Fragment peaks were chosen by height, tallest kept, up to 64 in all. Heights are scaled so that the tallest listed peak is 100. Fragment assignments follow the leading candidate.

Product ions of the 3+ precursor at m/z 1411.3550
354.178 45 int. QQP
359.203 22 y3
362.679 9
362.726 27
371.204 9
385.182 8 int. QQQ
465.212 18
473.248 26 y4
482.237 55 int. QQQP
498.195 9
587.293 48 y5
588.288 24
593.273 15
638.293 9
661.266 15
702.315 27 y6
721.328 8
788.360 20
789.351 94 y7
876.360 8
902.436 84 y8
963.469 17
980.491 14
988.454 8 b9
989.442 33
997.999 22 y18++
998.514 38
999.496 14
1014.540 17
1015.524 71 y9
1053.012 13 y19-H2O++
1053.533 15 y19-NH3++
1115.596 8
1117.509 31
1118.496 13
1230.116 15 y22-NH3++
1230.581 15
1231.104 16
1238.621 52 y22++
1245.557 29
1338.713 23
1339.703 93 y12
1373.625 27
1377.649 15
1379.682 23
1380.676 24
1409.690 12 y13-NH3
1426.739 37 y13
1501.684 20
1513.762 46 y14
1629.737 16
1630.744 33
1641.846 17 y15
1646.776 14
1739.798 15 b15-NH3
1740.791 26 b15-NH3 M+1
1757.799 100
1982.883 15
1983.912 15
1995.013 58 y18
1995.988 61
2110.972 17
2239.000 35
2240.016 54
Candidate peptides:
* HGSTNYSQLQQQQQQPQQQPQQQSSPQVIISN[Deamidated]NNSPR, 55%
* HGSTN[Deamidated]YSQLQQQQQQPQQQPQQQSSPQVIISNNNSPR, 25%
* HGSTNYSQLQQQQQQPQQQPQQQSSPQVIISNN[Deamidated]NSPR, 5%
* another sequence or form, 15%
Organism: Dictyostelium discoideum

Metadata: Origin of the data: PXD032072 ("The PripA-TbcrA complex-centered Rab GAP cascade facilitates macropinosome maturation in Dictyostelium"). Material from Dictyostelium discoideum was analysed. The study identifies the PripA-TbcrA complex acting as a Rab GAP cascade during macropinosome maturation in Dictyostelium. Proteins bound to PripA-GFP were pulled down with anti-GFP beads, separated by SDS-PAGE, and each lane was cut into three slices for LC-MS/MS. Proteolytic enzyme: trypsin. Acquisition: HCD on Q Exactive.